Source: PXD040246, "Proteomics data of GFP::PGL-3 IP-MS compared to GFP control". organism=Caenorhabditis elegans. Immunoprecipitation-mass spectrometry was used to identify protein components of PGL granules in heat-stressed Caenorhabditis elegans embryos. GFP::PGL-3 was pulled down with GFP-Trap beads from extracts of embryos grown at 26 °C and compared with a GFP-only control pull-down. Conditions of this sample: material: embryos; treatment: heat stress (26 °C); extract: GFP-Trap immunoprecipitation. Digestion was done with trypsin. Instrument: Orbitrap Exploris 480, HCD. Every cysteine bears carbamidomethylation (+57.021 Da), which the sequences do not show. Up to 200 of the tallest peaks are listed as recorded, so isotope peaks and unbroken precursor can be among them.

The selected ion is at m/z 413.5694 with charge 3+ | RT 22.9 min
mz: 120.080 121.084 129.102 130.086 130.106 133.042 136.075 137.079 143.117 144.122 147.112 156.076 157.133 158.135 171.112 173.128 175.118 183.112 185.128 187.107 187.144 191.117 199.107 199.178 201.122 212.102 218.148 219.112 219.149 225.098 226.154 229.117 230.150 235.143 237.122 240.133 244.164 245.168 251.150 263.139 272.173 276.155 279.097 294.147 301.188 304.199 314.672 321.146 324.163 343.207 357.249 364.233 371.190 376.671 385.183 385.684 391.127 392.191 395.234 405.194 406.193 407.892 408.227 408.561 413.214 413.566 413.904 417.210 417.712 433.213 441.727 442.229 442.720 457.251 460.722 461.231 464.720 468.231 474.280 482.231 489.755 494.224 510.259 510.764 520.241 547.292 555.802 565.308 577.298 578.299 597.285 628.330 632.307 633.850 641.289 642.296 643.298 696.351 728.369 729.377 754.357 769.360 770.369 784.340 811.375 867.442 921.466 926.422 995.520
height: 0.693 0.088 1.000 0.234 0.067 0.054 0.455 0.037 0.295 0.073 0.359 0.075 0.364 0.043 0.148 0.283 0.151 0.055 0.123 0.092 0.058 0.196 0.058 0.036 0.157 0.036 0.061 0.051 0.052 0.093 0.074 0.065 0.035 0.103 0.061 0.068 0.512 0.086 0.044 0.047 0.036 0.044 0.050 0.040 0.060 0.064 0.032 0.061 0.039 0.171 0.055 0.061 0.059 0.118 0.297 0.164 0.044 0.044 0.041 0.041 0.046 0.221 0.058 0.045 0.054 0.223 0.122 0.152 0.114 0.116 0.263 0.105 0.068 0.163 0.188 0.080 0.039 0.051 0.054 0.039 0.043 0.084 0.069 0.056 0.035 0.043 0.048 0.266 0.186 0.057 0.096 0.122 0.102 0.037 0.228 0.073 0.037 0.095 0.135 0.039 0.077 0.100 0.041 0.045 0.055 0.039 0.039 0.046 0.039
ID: KCETLHLIPK
Probability: 95%
Modifications: only the fixed ones
Calculated monoisotopic mass: 1237.6853 Da
Error: +0.9 ppm
Matched intensity: 38%
Bonds covered: 6 of 9
From protein: Nuclear pore complex protein Nup98-Nup96 (npp-10, G5EEH9)
Position in protein: 1306-1315
Measured neutral mass: 1237.686 Da
Residues the ladder does not order: C2-L5
Identified fragments: y1-H2O (129.102), y2 (244.164), y1 (147.112), b6++ (385.183), b7++ (441.727), y1-NH3 (130.086), parent+++ (413.566), parent-NH3+++ (407.892), b6++ isotope (385.684), parent+++ isotope (413.904), b6-NH3++ (376.671), b7-NH3++ (433.213), b7++ isotope (442.229), b5 (632.307), b6 (769.360), y2 isotope (245.168), y2-H2O (226.154), y1-H2O isotope (130.106), y5++ (304.199), internal-LHL (364.233), parent-NH3+++ isotope (408.227), y3 (357.249), imm(C(cam)) (133.042), y9++ (555.802), parent-NH3+++ 2nd isotope (408.561), internal-CET (391.127), b8-NH3++ (489.755), y9-NH3++ (547.292), b6 isotope (770.369), b8 (995.520)